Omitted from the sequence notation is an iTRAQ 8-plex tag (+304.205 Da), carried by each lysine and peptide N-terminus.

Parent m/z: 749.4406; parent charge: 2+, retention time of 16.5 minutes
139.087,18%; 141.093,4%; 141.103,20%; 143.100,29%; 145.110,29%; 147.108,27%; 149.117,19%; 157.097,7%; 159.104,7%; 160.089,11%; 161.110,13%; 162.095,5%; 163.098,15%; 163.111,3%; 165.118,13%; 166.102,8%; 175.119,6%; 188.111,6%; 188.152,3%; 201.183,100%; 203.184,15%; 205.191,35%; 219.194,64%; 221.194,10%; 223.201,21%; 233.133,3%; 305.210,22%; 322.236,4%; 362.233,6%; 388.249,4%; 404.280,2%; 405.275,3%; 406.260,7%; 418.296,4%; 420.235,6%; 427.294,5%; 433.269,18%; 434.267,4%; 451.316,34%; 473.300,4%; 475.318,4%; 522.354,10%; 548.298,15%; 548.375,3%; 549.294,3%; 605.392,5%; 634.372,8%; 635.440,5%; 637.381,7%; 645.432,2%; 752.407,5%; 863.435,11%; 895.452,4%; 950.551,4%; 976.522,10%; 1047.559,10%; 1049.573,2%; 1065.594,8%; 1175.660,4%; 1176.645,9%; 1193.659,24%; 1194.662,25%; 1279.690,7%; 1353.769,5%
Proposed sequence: QDSDIIAK
Match confidence: 98%
PTMs: only the fixed ones | Calculated monoisotopic mass: 1496.8660 Da | Mass error: +0.4 ppm | Share of listed intensity explained: 18% | Bond coverage: 5 of 7 | Order not shown by the fragments: S3-I5
Fragment matches: {"451.32": "y1", "522.35": "y2", "635.44": "y3", "1065.59": "y7", "433.27": "b1", "548.30": "b2", "863.44": "b5", "976.52": "b6", "1047.56": "b7", "405.28": "a1", "305.21": "cleaved tag"}

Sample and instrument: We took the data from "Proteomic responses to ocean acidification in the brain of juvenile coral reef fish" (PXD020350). Material from Acanthochromis polyacanthus was analysed. Conditions of this sample: material: whole brain; time: juvenile, 5 weeks old; extract: protein, tryptic peptides, SCX fractionated; mixed channels: control and elevated CO2 (short-term, long-term, inter-generational) for sensitive and tolerant parental phenotypes. Digested with trypsin. MS instrument: Q Exactive HF.